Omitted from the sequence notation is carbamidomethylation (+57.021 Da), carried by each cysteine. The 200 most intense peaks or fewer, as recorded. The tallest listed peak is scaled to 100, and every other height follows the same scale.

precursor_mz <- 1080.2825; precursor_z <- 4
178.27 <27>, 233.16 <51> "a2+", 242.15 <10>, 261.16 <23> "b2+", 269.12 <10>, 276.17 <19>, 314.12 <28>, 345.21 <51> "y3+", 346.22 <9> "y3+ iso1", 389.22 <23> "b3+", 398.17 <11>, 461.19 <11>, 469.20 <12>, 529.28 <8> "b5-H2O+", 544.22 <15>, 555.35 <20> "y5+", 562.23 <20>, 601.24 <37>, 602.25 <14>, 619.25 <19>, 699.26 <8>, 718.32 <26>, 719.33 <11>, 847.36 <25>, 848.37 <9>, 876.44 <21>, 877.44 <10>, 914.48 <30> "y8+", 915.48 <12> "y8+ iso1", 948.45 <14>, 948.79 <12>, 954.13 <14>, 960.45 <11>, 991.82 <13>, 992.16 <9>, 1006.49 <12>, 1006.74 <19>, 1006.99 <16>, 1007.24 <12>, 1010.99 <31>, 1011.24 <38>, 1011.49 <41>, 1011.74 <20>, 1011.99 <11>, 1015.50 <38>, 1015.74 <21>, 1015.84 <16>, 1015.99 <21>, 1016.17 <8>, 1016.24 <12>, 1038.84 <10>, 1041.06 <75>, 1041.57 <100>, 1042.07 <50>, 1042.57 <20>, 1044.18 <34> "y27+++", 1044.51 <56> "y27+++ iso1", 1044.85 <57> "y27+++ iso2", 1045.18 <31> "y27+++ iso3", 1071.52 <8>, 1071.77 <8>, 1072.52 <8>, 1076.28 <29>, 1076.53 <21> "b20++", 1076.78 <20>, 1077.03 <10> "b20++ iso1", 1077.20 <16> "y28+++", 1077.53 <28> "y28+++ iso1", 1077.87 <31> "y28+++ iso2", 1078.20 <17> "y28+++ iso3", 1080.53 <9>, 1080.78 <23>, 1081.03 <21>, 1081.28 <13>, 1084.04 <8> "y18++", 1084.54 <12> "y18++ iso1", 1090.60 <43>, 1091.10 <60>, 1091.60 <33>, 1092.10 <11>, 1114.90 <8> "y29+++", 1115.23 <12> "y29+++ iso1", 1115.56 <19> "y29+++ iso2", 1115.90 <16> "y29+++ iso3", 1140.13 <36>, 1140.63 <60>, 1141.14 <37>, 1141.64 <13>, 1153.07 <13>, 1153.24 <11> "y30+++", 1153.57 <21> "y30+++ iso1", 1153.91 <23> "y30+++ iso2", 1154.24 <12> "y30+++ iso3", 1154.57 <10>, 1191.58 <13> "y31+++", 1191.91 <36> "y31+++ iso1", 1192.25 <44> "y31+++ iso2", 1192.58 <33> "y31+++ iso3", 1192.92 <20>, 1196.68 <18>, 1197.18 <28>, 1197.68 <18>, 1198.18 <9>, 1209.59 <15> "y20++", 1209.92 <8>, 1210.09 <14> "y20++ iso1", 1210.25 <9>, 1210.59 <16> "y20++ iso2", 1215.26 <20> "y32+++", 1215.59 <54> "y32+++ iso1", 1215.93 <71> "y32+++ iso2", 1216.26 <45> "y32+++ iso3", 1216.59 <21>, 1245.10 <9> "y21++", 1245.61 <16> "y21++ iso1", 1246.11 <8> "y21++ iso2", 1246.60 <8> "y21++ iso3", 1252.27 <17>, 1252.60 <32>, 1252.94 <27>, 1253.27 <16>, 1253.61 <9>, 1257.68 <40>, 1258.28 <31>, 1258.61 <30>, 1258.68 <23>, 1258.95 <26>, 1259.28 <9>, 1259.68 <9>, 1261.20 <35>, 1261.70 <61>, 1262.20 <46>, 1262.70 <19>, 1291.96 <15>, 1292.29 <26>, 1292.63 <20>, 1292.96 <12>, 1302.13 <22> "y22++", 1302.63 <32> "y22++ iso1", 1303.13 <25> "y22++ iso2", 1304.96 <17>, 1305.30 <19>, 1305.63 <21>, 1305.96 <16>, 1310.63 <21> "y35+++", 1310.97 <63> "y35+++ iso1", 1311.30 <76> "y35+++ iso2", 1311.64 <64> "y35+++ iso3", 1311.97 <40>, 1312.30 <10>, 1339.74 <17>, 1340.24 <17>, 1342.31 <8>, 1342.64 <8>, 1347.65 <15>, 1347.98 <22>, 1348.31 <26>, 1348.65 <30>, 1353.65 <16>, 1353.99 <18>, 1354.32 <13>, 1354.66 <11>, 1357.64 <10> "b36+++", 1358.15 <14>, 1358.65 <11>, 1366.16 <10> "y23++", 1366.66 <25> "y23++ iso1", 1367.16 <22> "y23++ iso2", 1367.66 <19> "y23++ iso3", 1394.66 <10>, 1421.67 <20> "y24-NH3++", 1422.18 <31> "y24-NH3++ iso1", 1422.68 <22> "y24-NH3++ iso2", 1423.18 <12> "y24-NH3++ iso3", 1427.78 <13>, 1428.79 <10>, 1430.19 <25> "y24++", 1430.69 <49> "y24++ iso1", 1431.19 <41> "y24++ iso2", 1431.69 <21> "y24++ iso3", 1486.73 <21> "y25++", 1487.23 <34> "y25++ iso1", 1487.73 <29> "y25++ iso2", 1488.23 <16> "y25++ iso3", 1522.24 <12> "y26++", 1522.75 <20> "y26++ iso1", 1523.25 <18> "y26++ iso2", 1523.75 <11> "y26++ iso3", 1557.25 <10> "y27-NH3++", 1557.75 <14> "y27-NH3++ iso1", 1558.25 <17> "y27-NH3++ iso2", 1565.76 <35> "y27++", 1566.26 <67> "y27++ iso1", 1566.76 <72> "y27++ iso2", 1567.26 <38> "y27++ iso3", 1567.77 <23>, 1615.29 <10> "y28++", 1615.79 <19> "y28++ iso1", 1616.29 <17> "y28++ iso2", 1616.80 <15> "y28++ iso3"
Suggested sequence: FLQGTQADDLVSAIQQNANHFTELFCRAIDNNMPLPTK
Assignment confidence: very strong, 99%
Not ruled out: none
Mods: only the fixed ones
Intensity explained: 46%
Bond coverage: 20 of 37
Species: Saccharomyces cerevisiae
Measured neutral mass: 4317.101 Da
Residues whose order the peaks leave open: F1-L2, G4-Q6, N19-H20, F21-D30, N31-M33, P34-L35, T37-K38

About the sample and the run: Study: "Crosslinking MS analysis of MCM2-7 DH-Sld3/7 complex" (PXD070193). The sample was obtained from Saccharomyces cerevisiae. Conditions of this sample: run type: fraction series; material: purified MCM2-7 double hexamer-Sld3/Sld7 protein complex; treatment: BS3 crosslinking; dose: 5 mM BS3; extract: tryptic peptides, size exclusion enriched crosslinked peptides; fraction: SEC fraction 6. Digested with trypsin. Data acquired on Orbitrap Fusion Lumos.